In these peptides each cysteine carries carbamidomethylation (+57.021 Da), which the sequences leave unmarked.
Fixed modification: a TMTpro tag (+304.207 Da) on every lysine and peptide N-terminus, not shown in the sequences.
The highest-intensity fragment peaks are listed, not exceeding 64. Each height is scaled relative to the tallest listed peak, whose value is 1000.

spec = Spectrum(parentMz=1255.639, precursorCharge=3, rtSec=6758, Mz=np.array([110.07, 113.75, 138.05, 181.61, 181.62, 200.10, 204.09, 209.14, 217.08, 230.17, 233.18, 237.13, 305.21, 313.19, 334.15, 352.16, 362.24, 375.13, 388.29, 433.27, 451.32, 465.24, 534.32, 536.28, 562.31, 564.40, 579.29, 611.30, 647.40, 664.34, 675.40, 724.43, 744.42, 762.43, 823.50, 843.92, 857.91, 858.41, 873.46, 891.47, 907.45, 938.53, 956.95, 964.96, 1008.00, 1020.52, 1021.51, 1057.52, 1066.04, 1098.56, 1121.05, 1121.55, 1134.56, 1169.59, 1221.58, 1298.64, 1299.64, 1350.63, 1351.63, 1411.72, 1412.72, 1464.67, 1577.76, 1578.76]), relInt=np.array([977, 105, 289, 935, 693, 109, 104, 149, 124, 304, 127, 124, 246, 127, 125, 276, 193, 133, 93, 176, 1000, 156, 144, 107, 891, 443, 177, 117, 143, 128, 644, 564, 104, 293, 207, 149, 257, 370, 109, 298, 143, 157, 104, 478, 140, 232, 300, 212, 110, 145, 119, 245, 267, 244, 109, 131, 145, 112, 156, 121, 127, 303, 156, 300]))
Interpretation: GAEISEENSEGGLHVDLAQIIEACDVCLK, confident, 99%
Mods: only the fixed ones | Molecular formula: C147[13C]14H264N38[15N]4O56S2 | Calculated monoisotopic mass: 3763.8894 Da | Matched intensity: 72% | Bonds covered: 25 of 28 | Species: Homo sapiens | Observed mass: 3763.895 Da | Order not fixed by the main ion series: L17-Q19
Ions assigned: 451.32 (y1+), 110.07 (imm(H)), 562.31 (b3+), 675.40 (b4+), 724.43 (y3+), 964.96 (b16++), 564.40 (y2+), 858.41 (b14++ 13C), 1464.67 (b12+), 891.47 (b6+), 762.43 (b5+), 352.16 (int(HVD)), 1134.56 (b8+), 857.91 (b14++), 305.21 (tag ion), 1121.55 (b19++ 13C), 1169.59 (y7+), 1020.52 (b7+), 823.50 (y4+), 362.24 (b1+), 433.27 (b2+), 938.53 (y5+), 1351.63 (b10+ 13C), 1577.76 (b13+), 465.24 (int(LHVD)), 209.14 (int(HV-CO)), 1299.64 (y8+ 13C), 1098.56 (y6+), 534.32 (a3+), 907.45 (b15++), 647.40 (a4+), 375.13 (int(CDV)), 1298.64 (y8+), 313.19 (int(LAQ)), 1412.72 (y9+ 13C), 237.13 (int(HV)), 217.08 (int(SE)), 1411.72 (y9+), 1121.05 (b19++), 1350.63 (b10+), 873.46 (b6-H2O+), 1221.58 (b9+), 200.10 (int(AQ)), 744.42 (b5-H2O+)

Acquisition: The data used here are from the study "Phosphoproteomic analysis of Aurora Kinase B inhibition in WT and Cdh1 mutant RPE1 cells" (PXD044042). Species sampled: Homo sapiens. The study asks how inhibition of Aurora kinase B with barasertib changes protein phosphorylation in wild-type and Cdh1 mutant RPE1 cells. Conditions were multiplexed with TMT16 labelling, and phosphopeptides were enriched and analysed; both runs hold the pooled labelled mix. Sample details: strain: RPE1; material: cells; tmt mix: wild type and Cdh1 mutant, barasertib and untreated. Enzyme used for proteolysis: trypsin. How were the spectra acquired? On Orbitrap Eclipse, using HCD.